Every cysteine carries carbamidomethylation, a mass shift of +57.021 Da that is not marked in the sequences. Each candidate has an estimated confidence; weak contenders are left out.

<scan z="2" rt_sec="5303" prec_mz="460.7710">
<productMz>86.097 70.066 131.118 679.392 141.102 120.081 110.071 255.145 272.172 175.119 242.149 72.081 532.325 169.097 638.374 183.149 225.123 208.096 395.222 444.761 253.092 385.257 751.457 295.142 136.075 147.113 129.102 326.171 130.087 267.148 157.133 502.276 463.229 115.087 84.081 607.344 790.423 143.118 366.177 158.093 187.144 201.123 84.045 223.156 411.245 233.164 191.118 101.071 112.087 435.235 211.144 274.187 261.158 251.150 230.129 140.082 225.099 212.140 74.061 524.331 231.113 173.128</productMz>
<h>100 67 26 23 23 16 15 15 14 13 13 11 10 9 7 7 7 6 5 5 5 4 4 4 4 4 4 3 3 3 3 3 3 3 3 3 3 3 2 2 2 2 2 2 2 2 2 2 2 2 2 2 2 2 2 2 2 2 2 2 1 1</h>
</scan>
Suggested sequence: LQFFIPR, probability 0.95
Mods: none; Calculated monoisotopic mass: 919.5280 Da; Precursor mass error: -0.6 ppm; Intensity explained: 63%; Backbone bonds with an ion: 5 of 6; Neutral mass: 919.527 Da
Peaks accounted for:
86.10,imm. L/I
70.07,imm. P
679.39,y5
120.08,imm. F
255.15,y2-NH3
272.17,y2
175.12,y1
242.15,b2
532.33,y4
183.15,internal IP-CO
225.12,b2-NH3
385.26,y3
295.14,internal FF
267.15,internal FF-CO
790.42,y6-NH3
158.09,y1-NH3
84.05,imm. Q-NH3
233.16,internal FI-CO
101.07,imm. Q
112.09,imm. R-NH3
211.14,internal IP
261.16,internal FI

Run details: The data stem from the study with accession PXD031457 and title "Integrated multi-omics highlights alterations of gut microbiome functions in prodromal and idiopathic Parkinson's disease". Conditions of this sample: organism: human gut metagenome; material: feces. The sample was digested using trypsin. Data were collected on Q Exactive HF.